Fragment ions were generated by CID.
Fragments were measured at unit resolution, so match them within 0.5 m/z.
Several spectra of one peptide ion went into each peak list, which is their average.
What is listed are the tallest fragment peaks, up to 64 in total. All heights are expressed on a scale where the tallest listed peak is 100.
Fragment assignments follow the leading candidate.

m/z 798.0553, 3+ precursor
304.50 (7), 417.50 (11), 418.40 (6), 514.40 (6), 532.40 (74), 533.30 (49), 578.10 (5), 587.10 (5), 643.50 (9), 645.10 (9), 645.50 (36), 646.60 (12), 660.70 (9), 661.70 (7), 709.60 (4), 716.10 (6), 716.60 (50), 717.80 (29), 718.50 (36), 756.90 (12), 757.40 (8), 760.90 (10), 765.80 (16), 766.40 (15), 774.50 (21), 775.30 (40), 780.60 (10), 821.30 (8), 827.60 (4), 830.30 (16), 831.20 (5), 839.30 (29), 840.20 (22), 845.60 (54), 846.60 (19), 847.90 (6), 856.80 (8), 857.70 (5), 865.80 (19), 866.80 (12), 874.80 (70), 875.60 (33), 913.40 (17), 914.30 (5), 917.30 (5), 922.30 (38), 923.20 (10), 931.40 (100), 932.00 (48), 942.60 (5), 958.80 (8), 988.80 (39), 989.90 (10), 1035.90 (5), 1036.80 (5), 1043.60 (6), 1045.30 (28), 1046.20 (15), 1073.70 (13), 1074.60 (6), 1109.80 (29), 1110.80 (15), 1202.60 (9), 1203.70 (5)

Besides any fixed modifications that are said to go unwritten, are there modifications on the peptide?
No, there is none to report.

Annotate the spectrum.
417.50 -> y3 +IER, 532.40 -> y4 +D, 645.50 -> y5 +L, 716.60 -> y6 +A, 845.60 -> y7 +E, 958.80 -> y8 +I, 1073.70 -> y9 +D, 1202.60 -> y10 +E, 643.50 -> b5, 942.60 -> b8 +PTT, 1043.60 -> b9 +T, 660.70 -> b11++ +FE, 774.50 -> b13++ +DI, 839.30 -> b14++ +E, 874.80 -> b15++ +A, 931.40 -> b16++ +L, 988.80 -> b17++ +D, 1045.30 -> b18++ +I, 1109.80 -> b19++ +E, 514.40 -> y4-H2O, 587.10 -> b10-H2O++, 865.80 -> b15-H2O++, 922.30 -> b16-H2O++, 646.60 -> y5 isotope, 846.60 -> y7 isotope, 1074.60 -> y9 isotope, 1203.70 -> y10 isotope

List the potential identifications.
EIREDPTTTFEDIEALDIER, 99%

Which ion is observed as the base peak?
Peak m/z 931.40 -> b16++: the first 16 residues (EIREDPTTTFEDIEAL), charge 2+.

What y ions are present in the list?
y3, y4, y5, y6, y7, y8, y9 and y10.

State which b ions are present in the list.
b5, b8, b9, b11, b13, b14, b15, b16, b17, b18 and b19.

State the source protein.
Chromodomain helicase hrp1 (hrp1, Q9US25), residues 274 to 293.